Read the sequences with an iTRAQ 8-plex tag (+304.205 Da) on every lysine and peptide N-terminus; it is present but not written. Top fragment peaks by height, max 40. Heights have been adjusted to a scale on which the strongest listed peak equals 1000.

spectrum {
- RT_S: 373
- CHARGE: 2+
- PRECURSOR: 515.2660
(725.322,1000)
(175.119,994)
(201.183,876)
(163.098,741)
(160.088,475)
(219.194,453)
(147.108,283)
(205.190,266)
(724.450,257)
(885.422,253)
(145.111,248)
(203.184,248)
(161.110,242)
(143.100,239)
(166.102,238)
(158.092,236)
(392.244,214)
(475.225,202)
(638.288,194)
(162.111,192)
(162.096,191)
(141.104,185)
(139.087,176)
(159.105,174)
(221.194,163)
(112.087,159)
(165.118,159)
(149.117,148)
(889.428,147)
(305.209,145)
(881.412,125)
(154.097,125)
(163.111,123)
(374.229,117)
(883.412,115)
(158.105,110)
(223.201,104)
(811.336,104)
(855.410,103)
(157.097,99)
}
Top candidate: SYGGGER (confidence 95%)
Modifications: only the fixed ones
Elemental formula: C36[13C]7H68N13[15N]O15
Error: -1.9 ppm
Share of listed intensity explained: 20%
Bond coverage: 3 of 6
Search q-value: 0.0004
Fragment annotation:
mz,ion
175.12,y1 +R
475.23,y5
638.29,y6 +Y
392.24,b1 +S
855.41,b6
158.09,y1-NH3
112.09,imm. R-NH3

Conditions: Sample origin: Acanthochromis polyacanthus. Sample conditions: material: whole brain; time: juvenile, 5 weeks old; extract: protein, tryptic peptides, SCX fractionated; mixed channels: control and elevated CO2 (short-term, long-term, inter-generational) for sensitive and tolerant parental phenotypes. Proteolysis: trypsin. Tandem mass spectra were obtained on Q Exactive HF.